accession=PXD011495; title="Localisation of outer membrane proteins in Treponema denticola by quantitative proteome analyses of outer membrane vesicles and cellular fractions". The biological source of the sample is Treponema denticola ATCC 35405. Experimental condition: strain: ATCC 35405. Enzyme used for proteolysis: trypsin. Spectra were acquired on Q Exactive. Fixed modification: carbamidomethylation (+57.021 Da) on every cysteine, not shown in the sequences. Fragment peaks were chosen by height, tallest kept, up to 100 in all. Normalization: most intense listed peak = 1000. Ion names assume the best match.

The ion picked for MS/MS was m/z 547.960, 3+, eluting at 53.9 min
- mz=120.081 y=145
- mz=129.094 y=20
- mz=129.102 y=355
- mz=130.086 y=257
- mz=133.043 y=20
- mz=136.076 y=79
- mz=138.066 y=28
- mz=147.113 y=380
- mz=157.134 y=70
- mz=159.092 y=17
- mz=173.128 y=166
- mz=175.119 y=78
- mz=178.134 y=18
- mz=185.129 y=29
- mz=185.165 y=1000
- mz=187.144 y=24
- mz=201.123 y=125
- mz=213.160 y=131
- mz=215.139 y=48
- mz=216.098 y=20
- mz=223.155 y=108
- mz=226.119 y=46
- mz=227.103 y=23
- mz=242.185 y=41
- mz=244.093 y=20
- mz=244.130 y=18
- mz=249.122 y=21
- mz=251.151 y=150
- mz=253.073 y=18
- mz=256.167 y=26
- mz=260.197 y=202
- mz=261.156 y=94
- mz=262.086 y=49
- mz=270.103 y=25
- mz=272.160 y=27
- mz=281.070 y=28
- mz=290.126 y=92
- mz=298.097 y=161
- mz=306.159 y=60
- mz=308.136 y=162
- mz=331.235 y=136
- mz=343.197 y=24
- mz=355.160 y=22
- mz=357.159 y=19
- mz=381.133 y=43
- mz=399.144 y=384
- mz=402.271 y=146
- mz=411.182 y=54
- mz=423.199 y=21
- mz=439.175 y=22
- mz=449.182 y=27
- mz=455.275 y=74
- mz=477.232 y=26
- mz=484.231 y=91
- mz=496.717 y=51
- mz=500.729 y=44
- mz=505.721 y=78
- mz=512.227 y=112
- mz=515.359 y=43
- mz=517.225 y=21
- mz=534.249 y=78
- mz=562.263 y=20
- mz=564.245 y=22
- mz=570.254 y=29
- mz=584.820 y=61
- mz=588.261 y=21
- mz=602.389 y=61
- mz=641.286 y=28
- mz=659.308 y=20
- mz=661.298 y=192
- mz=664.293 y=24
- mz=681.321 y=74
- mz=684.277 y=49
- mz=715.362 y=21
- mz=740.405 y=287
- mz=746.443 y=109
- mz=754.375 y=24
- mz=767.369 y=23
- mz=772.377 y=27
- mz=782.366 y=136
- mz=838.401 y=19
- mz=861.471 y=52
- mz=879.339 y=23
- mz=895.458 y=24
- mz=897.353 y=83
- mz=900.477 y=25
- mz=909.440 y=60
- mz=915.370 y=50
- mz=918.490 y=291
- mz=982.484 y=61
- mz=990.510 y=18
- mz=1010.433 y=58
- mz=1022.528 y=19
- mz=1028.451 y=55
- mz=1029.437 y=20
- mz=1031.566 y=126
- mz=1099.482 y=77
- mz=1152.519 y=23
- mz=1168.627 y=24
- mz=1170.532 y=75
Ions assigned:
147.113 → y1
260.197 → y2
331.235 → y3
402.271 → y4
515.359 → y5
602.389 → y6
746.443 → y8
861.471 → y9
918.490 → y10
1031.566 → y11
1168.627 → y12
584.820 → y12^2
715.362 → y14^2
213.160 → b2
477.232 → b9^2
129.102 → y1-H2O
130.086 → y1-NH3
242.185 → y2-H2O
900.477 → y10-H2O
512.227 → b10-NH3^2
185.165 → a2
256.167 → LAA internal
272.160 → SLA internal
343.197 → SLAA internal
381.133 → TCH-H2O internal
399.144 → TCH internal
411.182 → CHL internal
423.199 → HLGN[+0.9840] internal
133.043 → immonium C(cam)
Putative peptide: VITCHLGN[+0.9840]GSSLAAIK
ID confidence: 0.99
Other possibilities: none close
Mods: deamidation on N8
Molecular formula: C70H120N20O23S
Bonds covered: 13 of 15
From protein: Acetate kinase (ackA, Q73P66)
Residues: 204-219
Taxon: Treponema denticola
Order not shown by the fragments: V1-I2, T3-C4